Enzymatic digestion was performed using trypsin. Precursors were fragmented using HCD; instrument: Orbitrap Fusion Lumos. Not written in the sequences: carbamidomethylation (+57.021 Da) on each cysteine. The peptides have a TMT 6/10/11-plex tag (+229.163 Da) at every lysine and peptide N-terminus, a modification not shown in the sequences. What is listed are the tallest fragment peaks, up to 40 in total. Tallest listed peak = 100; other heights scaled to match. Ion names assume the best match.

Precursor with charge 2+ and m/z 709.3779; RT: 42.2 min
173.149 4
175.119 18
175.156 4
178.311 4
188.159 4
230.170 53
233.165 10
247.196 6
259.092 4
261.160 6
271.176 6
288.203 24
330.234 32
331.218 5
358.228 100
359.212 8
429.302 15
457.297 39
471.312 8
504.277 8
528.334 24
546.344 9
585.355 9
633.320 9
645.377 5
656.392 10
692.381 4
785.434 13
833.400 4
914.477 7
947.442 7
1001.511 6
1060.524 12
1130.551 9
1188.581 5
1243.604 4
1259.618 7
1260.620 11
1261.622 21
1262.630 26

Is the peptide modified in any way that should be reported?
Nope.

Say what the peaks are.
175.12 (y1 +R), 288.20 (y2 +I), 504.28 (y4 +SE), 633.32 (y5 +E), 833.40 (y7 +AE), 947.44 (y8 +N), 1060.52 (y9 +I), 358.23 (b1 +Q), 471.31 (b2 +I), 585.36 (b3 +N), 656.39 (b4 +A), 785.43 (b5 +E), 914.48 (b6 +E), 1001.51 (b7 +S), 1130.55 (b8 +E), 271.18 (y2-NH3), 330.23 (a1), 259.09 (int EE), 230.17 (intact tag)

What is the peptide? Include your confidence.
1) QINAEESEIR	99%

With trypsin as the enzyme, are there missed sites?
No missed sites.